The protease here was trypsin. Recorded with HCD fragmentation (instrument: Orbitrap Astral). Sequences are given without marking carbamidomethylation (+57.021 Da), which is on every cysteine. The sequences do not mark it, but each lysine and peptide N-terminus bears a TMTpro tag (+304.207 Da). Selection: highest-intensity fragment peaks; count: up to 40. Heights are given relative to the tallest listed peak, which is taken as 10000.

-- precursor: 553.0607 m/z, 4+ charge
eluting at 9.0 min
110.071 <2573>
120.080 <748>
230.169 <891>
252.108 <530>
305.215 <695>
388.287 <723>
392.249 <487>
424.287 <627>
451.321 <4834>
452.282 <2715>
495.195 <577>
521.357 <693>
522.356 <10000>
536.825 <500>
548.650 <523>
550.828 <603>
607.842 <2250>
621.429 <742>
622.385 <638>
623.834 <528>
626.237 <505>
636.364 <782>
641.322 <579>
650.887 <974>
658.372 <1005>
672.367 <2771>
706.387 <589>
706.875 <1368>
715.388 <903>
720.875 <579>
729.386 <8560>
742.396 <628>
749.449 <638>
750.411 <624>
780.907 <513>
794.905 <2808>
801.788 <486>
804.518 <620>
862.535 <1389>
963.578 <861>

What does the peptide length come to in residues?
Number of residues: 14.

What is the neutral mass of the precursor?
The expression (m/z − 1.00728) × 4 evaluates to 2208.214 Da.

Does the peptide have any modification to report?
No reportable modification.

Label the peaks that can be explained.
451.32 = y1+ +K, 522.36 = y2+ +A, 621.43 = y3+ +V, 623.83 = y8++, 452.28 = b1+ +F, 636.36 = b3+ +PS, 749.45 = b4+ +L, 862.54 = b5+ +L, 963.58 = b6+ +T, 550.83 = b7++ +H, 607.84 = b8++ +N, 672.37 = b9++ +E, 729.39 = b10++ +N, 794.91 = b11++ +M, 720.88 = b10-NH3++, 424.29 = a1+, 252.11 = internal HN, 495.20 = internal HNEN, 110.07 = imm. H, 120.08 = imm. F, 305.22 = whole tag

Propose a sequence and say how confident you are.
FPSLLTHNENMVAK - 99%